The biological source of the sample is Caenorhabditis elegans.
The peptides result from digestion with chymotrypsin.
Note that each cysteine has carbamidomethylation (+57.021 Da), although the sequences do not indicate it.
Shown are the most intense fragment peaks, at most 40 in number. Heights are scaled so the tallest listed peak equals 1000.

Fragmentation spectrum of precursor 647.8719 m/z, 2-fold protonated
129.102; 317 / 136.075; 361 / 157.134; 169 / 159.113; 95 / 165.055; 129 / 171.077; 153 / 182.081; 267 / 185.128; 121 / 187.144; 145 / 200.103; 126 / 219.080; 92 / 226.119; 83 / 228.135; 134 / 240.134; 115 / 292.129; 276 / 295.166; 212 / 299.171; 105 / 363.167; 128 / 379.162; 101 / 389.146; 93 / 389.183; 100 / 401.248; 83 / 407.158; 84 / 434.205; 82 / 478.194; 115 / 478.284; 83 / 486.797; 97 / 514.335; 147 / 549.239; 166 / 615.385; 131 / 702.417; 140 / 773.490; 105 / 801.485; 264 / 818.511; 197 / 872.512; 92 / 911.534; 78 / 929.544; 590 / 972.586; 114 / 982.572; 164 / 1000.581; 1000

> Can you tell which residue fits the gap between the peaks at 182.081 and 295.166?
Observed difference: 113.085. Matching residue: leucine or isoleucine (L/I). Residue mass: 113.084.

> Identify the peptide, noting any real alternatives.
KKGSITSVQAIY - 99%

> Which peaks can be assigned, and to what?
  1000.581 b10
  929.544 b9
  136.075 immonium Y
  182.081 y1
  801.485 b8
  295.166 y2
  157.134 int(AI-CO)
  982.572 b10-H2O
  514.335 b5
  702.417 b7
  228.135 int(VQ)
  615.385 b6
  200.103 int(QA)
  185.128 int(AI)
  972.586 a10
  299.171 int(VQA)
  773.490 a8
  401.248 b4
  911.534 b9-H2O